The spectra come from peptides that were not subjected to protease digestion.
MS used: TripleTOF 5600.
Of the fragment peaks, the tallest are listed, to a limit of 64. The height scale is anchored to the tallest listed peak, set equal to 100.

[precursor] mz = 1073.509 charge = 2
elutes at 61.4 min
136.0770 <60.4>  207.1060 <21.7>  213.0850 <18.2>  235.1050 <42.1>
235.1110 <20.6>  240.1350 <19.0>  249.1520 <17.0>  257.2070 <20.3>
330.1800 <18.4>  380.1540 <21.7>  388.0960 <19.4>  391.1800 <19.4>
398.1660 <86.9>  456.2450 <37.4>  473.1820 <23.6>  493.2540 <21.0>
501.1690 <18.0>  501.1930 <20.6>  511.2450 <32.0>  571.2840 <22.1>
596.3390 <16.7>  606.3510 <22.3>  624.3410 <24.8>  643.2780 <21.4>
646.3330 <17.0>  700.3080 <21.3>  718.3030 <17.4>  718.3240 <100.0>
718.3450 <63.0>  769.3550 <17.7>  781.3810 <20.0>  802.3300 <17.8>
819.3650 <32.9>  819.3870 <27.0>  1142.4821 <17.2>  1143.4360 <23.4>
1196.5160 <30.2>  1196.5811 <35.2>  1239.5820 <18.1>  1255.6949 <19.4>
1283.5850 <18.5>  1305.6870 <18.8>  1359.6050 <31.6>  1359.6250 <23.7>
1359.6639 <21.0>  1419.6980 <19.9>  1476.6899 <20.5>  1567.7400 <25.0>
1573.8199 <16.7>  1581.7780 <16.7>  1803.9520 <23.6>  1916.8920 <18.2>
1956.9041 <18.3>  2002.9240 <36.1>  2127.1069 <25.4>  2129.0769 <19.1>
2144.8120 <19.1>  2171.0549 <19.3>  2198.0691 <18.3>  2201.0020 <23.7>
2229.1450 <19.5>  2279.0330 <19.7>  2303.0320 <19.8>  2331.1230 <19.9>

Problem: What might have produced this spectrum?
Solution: {"SFYLLYYTEFTPTEKDE": 0.99}

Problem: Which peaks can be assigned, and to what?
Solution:
* 136.0770 = immonium Y
* 207.1060 = a2
* 235.1050 = b2
* 380.1540 = b3-H2O
* 391.1800 = y3
* 398.1660 = b3
* 456.2450 = int. PTEK
* 511.2450 = b4
* 596.3390 = a5
* 624.3410 = b5
* 700.3080 = y6-H2O
* 718.3240 = y6
* 802.3300 = y7-NH3
* 819.3650 = y7
* 1196.5160 = y10
* 1359.6050 = y11

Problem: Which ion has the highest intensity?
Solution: At m/z 718.3240: y6, corresponding to the last 6 residues (PTEKDE), charge 1+.

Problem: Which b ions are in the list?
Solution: b2, b3, b4 and b5.

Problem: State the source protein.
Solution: Beta-2-microglobulin (B2M, P61769), residues 81 to 97.

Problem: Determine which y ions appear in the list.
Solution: y3, y6, y7, y10 and y11.